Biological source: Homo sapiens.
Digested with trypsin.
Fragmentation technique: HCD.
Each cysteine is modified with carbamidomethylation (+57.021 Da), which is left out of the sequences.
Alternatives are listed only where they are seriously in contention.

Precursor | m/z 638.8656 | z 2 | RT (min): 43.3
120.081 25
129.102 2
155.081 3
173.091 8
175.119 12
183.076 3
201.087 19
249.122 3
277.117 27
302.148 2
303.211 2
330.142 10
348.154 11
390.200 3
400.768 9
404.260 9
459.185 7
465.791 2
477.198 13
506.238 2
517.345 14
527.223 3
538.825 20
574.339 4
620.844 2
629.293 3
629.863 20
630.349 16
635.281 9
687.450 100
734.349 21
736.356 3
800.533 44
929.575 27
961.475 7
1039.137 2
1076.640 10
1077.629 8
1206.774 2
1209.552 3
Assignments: 175.119: y1; 303.211: y2; 404.260: y3; 517.345: y4; 687.450: y6; 800.533: y7; 400.768: y7++; 929.575: y8; 1076.640: y9; 538.825: y9++; 574.339: y10++; 201.087: b2; 348.154: b3; 477.198: b4; 183.076: b2-H2O; 330.142: b3-H2O; 459.185: b4-H2O; 629.293: b6-H2O; 173.091: a2; 629.863: precursor-H2O++; 630.349: precursor-NH3++; 249.122: int(FE-CO); 277.117: int(FE); 390.200: int(FEI); 120.081: immonium F
Possible identities:
* EAFEIGLLTKR [0.99]
Monoisotopic mass: 1275.7187 Da | Precursor mass error: -1.6 ppm | Share of listed intensity explained: 86% | Protein: Alpha-protein kinase 1 (ALPK1, Q96QP1) | Organism: Homo sapiens | Order not fixed by the main ion series: G6-L7